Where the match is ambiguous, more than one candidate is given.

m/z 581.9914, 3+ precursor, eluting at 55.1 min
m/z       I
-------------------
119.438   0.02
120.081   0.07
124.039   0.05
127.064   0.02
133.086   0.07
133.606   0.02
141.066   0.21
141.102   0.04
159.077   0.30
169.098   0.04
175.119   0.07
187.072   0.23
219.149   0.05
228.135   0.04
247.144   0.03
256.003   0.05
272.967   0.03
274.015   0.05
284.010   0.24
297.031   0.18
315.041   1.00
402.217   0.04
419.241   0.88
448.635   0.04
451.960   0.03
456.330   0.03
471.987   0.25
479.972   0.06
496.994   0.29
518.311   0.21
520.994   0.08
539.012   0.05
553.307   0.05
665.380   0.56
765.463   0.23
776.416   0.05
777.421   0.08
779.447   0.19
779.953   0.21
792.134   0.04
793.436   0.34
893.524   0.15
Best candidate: GEPALRDIVQFVPFR - 0.90
Modified residues: none; Molecular formula: C81H126N22O21; Precursor mass error: +3.2 ppm; Share of listed intensity explained: 51%; Neutral mass: 1742.952 Da
Identified fragments: 419.241 = y(3); 665.380 = y(5); 793.436 = y(6); 159.077 = a(2); 187.072 = b(2); 518.311 = y(4); 779.953 = y(13)++ M+1; 779.447 = y(13)++; 175.119 = y(1); 120.081 = imm F; 776.416 = y(6)-NH3; 553.307 = internal PALRD; 219.149 = internal FV-CO; 228.135 = internal VQ; 402.217 = y(3)-NH3; 141.102 = internal PA-CO; 169.098 = internal PA; 247.144 = internal FV

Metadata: Material from Homo sapiens was analysed. Proteins were proteolysed with trypsin. Fragmentation | HCD.